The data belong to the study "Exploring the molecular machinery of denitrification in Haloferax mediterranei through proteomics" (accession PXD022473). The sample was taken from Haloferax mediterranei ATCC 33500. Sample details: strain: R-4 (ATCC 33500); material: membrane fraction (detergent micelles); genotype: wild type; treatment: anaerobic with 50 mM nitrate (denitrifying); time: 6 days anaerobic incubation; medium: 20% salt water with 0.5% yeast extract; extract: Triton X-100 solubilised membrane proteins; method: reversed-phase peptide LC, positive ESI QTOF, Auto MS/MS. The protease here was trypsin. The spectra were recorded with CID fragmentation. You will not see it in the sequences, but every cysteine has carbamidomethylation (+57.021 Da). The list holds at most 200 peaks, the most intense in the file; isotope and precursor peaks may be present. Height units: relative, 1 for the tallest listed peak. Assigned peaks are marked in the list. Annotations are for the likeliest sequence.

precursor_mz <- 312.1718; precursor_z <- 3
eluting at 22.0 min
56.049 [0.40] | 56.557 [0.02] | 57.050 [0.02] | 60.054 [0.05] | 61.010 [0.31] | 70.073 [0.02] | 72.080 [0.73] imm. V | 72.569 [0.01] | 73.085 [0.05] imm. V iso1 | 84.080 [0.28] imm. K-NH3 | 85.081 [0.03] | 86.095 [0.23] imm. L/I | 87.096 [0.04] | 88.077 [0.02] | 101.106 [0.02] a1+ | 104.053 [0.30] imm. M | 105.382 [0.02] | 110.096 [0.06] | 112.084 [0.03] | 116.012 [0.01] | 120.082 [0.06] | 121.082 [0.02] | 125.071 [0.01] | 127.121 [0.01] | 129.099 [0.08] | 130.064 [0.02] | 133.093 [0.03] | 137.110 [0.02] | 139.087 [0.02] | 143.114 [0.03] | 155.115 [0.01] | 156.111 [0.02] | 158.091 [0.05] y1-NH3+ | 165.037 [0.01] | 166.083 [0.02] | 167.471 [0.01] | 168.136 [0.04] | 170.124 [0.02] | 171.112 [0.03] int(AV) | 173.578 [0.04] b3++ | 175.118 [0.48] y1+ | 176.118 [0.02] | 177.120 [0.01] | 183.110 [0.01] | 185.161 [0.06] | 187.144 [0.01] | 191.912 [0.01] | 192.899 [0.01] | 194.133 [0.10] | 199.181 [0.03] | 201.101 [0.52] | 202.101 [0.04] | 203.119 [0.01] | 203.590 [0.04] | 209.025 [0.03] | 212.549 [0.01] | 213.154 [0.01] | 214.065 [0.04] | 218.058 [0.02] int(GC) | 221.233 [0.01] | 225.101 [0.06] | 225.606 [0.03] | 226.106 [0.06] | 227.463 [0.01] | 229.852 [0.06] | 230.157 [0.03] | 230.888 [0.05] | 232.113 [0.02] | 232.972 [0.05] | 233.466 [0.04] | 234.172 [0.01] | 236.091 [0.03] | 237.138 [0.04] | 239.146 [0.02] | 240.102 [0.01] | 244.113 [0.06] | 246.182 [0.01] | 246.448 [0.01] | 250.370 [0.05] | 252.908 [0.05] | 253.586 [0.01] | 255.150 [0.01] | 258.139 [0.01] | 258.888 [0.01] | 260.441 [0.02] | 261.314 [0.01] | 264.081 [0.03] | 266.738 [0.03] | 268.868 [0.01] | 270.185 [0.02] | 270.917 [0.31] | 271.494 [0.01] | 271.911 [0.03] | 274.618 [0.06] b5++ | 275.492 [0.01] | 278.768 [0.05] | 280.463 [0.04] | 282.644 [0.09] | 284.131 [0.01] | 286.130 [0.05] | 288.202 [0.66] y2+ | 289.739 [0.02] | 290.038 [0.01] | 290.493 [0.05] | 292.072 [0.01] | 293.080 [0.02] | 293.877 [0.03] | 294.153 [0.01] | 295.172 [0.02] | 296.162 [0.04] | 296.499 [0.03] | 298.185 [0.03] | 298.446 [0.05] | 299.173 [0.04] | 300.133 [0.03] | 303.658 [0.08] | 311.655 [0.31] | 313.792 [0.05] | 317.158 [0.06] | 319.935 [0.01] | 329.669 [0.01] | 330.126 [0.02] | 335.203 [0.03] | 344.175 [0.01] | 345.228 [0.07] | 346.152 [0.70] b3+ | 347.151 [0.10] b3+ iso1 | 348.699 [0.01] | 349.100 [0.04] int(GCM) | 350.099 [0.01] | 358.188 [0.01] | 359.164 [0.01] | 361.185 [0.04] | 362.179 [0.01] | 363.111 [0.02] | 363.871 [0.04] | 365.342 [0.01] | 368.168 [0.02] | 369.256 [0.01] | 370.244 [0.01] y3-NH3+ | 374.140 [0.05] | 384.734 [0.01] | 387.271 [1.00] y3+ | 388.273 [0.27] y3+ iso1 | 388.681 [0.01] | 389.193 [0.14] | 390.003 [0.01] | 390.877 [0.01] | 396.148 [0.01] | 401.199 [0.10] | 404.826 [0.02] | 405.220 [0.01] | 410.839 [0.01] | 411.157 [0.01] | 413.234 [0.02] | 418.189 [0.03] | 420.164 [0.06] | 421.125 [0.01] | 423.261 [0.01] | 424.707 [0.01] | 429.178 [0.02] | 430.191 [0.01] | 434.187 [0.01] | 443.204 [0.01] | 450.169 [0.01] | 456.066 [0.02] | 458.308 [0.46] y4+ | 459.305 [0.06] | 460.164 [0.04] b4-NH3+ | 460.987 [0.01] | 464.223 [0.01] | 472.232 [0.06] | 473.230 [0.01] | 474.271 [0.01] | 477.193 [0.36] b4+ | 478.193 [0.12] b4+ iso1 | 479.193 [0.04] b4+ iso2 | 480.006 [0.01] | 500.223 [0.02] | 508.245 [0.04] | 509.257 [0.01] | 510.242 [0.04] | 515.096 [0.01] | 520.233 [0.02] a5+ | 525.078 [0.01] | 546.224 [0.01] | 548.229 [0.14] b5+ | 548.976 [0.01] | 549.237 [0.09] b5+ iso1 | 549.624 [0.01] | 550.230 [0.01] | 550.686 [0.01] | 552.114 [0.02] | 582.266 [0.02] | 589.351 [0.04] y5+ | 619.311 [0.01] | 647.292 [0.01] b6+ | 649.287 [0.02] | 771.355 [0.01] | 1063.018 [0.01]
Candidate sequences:
#1 KGCMAVIR, 0.95
Elemental formula: C38H71N13O10S2 | Theoretical neutral mass: 933.4888 Da | Matched intensity: 51% | Backbone bonds with an ion: 5 of 7 | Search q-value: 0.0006 | From protein: Copper-containing nitrite reductase (aniA, I3R6L2) | Organism: Haloferax mediterranei | Observed mass: 933.494 Da | Stretches of unproven order: K1-C3